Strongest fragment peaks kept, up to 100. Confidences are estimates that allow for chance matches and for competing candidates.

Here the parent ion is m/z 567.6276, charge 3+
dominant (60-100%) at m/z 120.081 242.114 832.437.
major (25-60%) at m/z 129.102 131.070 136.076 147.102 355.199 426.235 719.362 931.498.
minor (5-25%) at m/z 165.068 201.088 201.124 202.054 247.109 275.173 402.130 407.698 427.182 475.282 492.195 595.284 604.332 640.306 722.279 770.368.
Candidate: (+42.01)-AQLAENTVLDESIQK (confidence 99%)
Modifications: acetylation on the N-terminus; Elemental formula: C72H121N19O28; Theoretical neutral mass: 1699.8628 Da; Intensity explained: 60%; Bonds covered: 9 of 14; Source protein: Peroxiredoxin (PF3D7_1027300, Q8IJD0); Residues: 2-16; Precursor neutral mass: 1699.861 Da; Residues the ladder does not order: A1-Q2, E5-T7, S12-I13, Q14-K15
Fragment annotation: y2 275.17 | y4 475.28 | y5 604.33 | y6 719.36 | y7 832.44 | y8 931.50 | b2 242.11 | b3 355.20 | b4 426.24 | b7 770.37 | y1-H2O 129.10 | AE internal 201.09 | TV internal 201.12

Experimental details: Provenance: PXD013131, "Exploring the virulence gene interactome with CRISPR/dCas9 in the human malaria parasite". The material is from Plasmodium falciparum 3D7. Conditions of this sample: strain: 3D7. Protein digestion was performed with trypsin. Measured on Q Exactive HF-X (HCD).